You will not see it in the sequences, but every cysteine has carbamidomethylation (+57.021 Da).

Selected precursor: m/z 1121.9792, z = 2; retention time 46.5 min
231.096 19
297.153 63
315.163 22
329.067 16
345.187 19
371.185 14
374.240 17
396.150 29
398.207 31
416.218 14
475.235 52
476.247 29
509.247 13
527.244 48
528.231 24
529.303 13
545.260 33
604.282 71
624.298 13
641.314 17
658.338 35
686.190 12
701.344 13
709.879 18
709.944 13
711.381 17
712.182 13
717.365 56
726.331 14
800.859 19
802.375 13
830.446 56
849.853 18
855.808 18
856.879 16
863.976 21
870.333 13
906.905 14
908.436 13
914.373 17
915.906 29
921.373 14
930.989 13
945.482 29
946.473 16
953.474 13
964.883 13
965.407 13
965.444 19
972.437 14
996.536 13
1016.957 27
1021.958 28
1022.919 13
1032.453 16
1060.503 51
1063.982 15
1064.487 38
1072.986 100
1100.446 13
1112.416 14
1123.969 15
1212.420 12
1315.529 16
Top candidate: NSITEIS(ph)DNEDDLLEYHR (very strong)
Modifications: phosphorylation on S7
Formula: C90H140N25O40P
Monoisotopic mass: 2241.9427 Da
Intensity explained: 56%
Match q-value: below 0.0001
Source protein: Pleckstrin homology-like domain family B member 1 (PHLDB1, Q86UU1)
Position in protein: 577-594
Residues the ladder does not order: N1-I3, S7-E10, Y16-R18
Interpreted peaks:
231.096 → int TE
297.153 → b3-H2O
315.163 → b3
398.207 → b4-H2O
416.218 → b4
475.235 → y3
527.244 → b5-H2O
528.231 → b5-NH3
545.260 → b5
604.282 → y4
641.314 → b6-NH3
658.338 → b6
717.365 → y5
800.859 → y13-H3PO4^2+
830.446 → y6
849.853 → y13^2+
914.373 → y14^2+
915.906 → y15-H3PO4^2+
945.482 → y7
964.883 → y15^2+
972.437 → y16-H3PO4^2+
1060.503 → y8
1072.986 → prec-H3PO4^2+
1315.529 → b12-H3PO4

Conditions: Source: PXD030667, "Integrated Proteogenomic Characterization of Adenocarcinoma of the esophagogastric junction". This sample is of Homo sapiens origin. Proteins were subjected to digestion with trypsin. The spectra were recorded on autoflex.